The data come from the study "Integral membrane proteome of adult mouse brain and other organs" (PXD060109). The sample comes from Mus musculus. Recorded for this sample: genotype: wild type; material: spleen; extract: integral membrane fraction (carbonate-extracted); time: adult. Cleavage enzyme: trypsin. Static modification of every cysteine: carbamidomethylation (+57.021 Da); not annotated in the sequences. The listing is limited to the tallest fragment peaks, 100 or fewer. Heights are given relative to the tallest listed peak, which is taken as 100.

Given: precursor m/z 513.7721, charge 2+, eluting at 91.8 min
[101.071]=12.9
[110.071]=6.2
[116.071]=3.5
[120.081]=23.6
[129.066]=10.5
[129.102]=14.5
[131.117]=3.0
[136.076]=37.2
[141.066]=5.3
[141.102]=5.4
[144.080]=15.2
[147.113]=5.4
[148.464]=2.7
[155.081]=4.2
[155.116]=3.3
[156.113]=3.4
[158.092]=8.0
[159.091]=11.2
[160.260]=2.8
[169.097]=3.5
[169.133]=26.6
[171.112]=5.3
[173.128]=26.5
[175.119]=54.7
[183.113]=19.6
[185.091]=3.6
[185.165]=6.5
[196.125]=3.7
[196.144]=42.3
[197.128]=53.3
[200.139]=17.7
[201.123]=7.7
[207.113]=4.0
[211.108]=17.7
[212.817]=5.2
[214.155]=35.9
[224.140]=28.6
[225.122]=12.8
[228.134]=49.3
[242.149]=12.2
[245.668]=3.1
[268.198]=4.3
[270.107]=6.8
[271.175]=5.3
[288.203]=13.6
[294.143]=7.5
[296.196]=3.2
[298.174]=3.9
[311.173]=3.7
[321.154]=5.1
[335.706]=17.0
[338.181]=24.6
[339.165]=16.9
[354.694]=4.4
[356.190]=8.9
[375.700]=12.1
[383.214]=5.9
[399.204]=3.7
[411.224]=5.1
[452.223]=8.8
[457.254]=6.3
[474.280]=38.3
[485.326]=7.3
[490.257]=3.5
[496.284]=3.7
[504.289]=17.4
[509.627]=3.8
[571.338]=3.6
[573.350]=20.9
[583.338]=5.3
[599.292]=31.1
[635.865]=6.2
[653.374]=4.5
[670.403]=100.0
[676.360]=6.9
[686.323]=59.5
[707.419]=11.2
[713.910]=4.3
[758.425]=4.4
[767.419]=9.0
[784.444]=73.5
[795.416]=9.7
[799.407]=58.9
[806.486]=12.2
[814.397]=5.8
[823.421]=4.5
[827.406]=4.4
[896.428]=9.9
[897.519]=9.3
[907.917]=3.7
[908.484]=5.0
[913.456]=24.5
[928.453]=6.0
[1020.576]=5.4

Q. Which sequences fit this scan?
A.
* LNLSFNYR | very high

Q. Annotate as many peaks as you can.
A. 120.081 F immonium, 136.076 Y immonium, 158.092 y1-17, 175.119 y1, 200.139 a2, 211.108 b2-17, 228.134 b2, 321.154 y2-17, 338.181 y2, 411.224 b4-17, 452.223 y3, 599.292 y4, 686.323 y5, 799.407 y6, 896.428 y7-17, 913.456 y7

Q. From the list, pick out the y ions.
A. y1, y2, y3, y4, y5, y6 and y7.

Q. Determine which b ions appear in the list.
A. b2.

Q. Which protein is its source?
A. Toll-like receptor 9 (Tlr9, Q9EQU3), residues 339 to 346.

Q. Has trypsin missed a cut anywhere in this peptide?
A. No site was missed.